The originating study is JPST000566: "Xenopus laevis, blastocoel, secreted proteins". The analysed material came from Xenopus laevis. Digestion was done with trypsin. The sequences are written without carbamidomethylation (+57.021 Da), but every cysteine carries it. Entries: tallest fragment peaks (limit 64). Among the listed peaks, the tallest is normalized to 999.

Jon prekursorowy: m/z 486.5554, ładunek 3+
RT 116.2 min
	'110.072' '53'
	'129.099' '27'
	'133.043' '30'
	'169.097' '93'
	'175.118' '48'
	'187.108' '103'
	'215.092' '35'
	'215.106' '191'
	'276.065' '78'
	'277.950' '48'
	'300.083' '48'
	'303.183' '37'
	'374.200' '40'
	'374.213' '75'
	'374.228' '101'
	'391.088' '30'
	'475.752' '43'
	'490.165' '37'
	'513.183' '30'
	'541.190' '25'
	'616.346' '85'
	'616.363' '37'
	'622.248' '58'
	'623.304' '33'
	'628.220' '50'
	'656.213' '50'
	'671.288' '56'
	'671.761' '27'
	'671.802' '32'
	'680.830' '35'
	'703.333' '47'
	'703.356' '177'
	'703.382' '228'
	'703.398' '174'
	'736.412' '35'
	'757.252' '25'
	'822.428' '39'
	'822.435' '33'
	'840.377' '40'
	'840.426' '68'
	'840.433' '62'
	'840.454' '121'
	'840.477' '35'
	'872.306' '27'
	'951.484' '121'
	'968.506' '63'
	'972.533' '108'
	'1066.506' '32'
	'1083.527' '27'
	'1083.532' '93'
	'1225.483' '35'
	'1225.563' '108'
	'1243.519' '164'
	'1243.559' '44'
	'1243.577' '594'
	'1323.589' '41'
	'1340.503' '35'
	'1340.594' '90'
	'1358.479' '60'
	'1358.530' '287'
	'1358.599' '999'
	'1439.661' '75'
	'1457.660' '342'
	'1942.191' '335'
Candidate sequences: {"VDCDQHSEIAQR": "firm"}
Formula: C57H92N20O23S
Calculated monoisotopic mass: 1456.6365 Da
Precursor error: +5.4 ppm
Bonds covered: 10 of 11
Order not fixed by the main ion series: E8-I9
Ion assignments: immonium H at 110.072; immonium C(cam) at 133.043; y(1) at 175.118; a(2) at 187.108; b(2) at 215.106; y(2) at 303.183; y(3) at 374.213; y(8)-18^2 at 475.752; b(4) at 490.165; CDQH internal at 541.190; y(5) at 616.346; y(11)-17^2 at 671.288; y(6) at 703.382; y(7)-18 at 822.428; y(7) at 840.433; y(8)-17 at 951.484; y(8) at 968.506; y(9)-17 at 1066.506; y(9) at 1083.527; y(10)-18 at 1225.563; y(10) at 1243.559; y(11)-18 at 1340.594; y(11) at 1358.599; p at 1457.660